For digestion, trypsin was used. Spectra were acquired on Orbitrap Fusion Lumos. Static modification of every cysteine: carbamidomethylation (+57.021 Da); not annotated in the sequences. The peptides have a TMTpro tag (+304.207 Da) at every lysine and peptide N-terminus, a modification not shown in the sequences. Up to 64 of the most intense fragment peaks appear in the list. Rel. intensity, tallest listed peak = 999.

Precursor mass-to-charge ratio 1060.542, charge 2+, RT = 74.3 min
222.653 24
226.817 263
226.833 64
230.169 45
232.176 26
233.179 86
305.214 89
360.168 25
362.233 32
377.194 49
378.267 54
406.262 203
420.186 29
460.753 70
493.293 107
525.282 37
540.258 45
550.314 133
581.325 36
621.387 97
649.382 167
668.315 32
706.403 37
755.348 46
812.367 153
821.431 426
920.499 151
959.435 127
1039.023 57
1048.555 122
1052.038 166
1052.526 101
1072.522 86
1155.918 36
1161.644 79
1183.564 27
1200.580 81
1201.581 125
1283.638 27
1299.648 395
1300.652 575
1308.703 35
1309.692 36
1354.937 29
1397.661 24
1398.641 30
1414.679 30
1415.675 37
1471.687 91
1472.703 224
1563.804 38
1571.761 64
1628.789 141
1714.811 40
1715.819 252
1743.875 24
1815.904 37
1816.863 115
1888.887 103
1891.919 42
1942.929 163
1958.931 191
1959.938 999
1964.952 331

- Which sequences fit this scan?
  TSGVGDVQLFGSQYAMR
Conf.: confident, 99%
Not ruled out: none in contention

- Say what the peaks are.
  305.214 (intact tag), 360.168 (y3-NH3), 377.194 (y3), 378.267 (a1), 406.262 (b1), 420.186 (int FGSQ), 493.293 (b2), 540.258 (y4), 550.314 (b3), 621.387 (a4), 649.382 (b4), 668.315 (y5), 706.403 (b5), 755.348 (y6), 812.367 (y7), 821.431 (b6), 920.499 (b7), 959.435 (y8), 1048.555 (b8), 1072.522 (y9), 1161.644 (b9), 1183.564 (y10-NH3), 1200.580 (y10), 1299.648 (y11), 1300.652 (y11+i), 1308.703 (b10), 1414.679 (y12), 1415.675 (y12+i), 1471.687 (y13), 1563.804 (b13-NH3), 1714.811 (y16), 1743.875 (b14)